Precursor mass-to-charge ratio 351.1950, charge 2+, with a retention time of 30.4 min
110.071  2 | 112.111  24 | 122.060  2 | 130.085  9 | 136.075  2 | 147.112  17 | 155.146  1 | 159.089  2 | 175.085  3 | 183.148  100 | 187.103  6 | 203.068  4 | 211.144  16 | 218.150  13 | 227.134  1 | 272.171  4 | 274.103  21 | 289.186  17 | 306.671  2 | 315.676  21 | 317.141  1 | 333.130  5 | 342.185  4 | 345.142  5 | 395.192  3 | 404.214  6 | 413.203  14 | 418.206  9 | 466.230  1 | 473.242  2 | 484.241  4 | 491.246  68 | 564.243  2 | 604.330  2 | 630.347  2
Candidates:
1. [Delta:H(2)C(2)]-ALSDAAK | 0.75
Measured neutral mass: 700.375 Da
Explained peaks: y(1)-NH3 = 130.085; y(1) = 147.112; a(2) = 183.148; int(SD) = 203.068; b(2) = 211.144; y(2) = 218.150; int(SDA) = 274.103; y(3) = 289.186; int(SDAA) = 345.142; b(4)-H2O = 395.192; y(4) = 404.214; b(4) = 413.203; b(5)-H2O = 466.230; b(5) = 484.241; y(5) = 491.246; y(6) = 604.330

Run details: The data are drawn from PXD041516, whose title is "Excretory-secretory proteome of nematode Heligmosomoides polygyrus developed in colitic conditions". The specimen is from Heligmosomoides polygyrus bakeri. Cleaved with trypsin. Measured on LTQ Orbitrap Elite.